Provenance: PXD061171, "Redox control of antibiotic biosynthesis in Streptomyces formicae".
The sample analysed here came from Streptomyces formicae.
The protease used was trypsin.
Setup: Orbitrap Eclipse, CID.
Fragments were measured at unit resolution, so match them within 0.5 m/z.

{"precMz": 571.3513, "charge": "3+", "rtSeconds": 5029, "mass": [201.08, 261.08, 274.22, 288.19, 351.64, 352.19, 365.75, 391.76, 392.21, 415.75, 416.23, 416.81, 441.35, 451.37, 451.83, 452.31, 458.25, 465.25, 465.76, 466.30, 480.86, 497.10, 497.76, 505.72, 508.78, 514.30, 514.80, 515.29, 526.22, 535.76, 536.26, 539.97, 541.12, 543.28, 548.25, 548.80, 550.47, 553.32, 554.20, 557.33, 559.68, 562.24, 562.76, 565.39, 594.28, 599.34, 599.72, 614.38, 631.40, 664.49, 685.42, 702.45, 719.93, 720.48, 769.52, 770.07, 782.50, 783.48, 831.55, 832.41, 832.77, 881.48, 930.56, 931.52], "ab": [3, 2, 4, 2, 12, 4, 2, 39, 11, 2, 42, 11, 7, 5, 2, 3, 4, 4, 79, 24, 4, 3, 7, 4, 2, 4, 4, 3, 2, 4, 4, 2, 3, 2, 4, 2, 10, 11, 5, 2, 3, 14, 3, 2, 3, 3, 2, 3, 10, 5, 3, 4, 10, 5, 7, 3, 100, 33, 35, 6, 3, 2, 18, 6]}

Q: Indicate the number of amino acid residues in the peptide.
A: 14 residues in total.

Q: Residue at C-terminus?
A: Arginine [R].

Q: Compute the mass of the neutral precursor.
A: 1711.032 Da, which is the difference m/z − 1.00728 multiplied by 3.

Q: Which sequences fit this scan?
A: [TMTpro]-LGGVAEVPAVQLVR
Confidence: 0.99

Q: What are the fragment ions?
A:
y7 782.50
b7++ 465.76
b6++ 416.23
y7++ 391.76
b6 831.55
y7 isotope 783.48
b7 930.56
b5++ 351.64
b12++ 719.93
b4 631.40
y8++ 441.35
b13++ 769.52
b7 isotope 931.52
b6 isotope 832.41
b5 702.45
y2 274.22
y5 614.38
y6 685.42
y8 881.48

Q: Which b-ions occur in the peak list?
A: b4, b5, b6, b7, b12 and b13.

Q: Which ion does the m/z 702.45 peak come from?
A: Ion b5 is the peak at m/z 702.45: the first 5 residues (LGGVA), charge 1+.

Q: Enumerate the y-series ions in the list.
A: y2, y5, y6, y7 and y8.

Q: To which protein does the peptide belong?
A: Glutamate--cysteine ligase (KY5_1104c, A0A291Q3E0), residues 401 to 414.